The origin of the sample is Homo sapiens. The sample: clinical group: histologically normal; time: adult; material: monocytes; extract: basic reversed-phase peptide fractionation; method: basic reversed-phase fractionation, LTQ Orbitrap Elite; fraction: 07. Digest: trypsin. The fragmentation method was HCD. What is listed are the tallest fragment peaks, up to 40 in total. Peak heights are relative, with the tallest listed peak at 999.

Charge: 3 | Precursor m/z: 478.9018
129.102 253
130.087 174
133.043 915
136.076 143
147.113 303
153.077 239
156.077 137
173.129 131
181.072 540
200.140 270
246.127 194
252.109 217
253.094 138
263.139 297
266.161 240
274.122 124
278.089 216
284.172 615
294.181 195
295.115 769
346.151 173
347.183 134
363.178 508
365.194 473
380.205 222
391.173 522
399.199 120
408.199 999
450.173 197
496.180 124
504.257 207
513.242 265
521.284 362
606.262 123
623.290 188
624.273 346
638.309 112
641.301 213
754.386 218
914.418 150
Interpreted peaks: 147.11 y1; 284.17 y2; 399.20 y3; 513.24 y4; 641.30 y5; 754.39 y6; 914.42 y7; 181.07 b1; 295.12 b2; 408.20 b3; 521.28 b4; 129.10 y1-H2O; 130.09 y1-NH3; 266.16 y2-H2O; 623.29 y5-H2O; 624.27 y5-NH3; 278.09 b2-NH3; 391.17 b3-NH3; 504.26 b4-NH3; 153.08 a1; 380.21 a3; 246.13 int(IC(+57.02)-CO); 253.09 int(DH); 274.12 int(IC(+57.02)); 133.04 imm C(cam)
Putative IDs:
#1 (+43.01)-HNIIC(+57.02)LQNDHK - firm, 99%
Mods: carbamylation on the N-terminus and carbamidomethylation on C5; Molecular formula: C59H95N21O19S; Mass error: +0.1 ppm; Matched intensity: 73%; Protein: 26S proteasome non-ATPase regulatory subunit 9 (PSMD9, O00233); Position in protein: 77-87; Protein's organism: Homo sapiens